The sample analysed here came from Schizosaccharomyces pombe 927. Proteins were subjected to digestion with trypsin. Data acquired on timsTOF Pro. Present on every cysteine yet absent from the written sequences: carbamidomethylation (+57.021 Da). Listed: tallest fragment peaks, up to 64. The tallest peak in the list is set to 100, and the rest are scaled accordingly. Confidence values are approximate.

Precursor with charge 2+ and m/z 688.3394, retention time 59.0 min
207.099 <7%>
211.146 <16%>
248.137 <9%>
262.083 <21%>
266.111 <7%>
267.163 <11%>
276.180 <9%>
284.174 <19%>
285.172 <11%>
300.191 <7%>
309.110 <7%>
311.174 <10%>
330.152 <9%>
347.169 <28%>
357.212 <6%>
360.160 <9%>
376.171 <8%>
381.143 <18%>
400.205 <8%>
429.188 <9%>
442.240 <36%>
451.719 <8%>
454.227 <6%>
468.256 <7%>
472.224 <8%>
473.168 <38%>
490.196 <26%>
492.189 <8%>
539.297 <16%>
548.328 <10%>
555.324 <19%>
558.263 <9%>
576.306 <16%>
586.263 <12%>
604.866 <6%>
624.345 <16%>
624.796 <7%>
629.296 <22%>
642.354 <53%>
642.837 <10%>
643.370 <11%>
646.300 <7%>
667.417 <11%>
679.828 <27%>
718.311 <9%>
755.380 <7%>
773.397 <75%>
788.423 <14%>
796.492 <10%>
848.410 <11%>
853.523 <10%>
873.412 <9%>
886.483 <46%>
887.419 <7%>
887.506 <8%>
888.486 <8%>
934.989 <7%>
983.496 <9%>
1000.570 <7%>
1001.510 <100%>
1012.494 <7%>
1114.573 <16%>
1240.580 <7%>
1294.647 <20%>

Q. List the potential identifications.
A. M[Oxidation]NIDLMSISAHK [confident]

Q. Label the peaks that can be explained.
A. y2 +HK at 284.174; y4 +SA at 442.240; y5 +I at 555.324; y6 +S at 642.354; y7 +M at 773.397; y8 +L at 886.483; y9 +D at 1001.510; y10 +I at 1114.573; b2 +M[Oxidation]N at 262.083; b4 +ID at 490.196; y6-H2O at 624.345; y7-H2O at 755.380; y9-H2O at 983.496; b3-CH4SO at 311.174; b4-NH3 at 473.168; b5-NH3 at 586.263; a3 at 347.169; p-NH3^2+ at 679.828; internal DLM at 360.160

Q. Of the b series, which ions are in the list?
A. b2 and b4.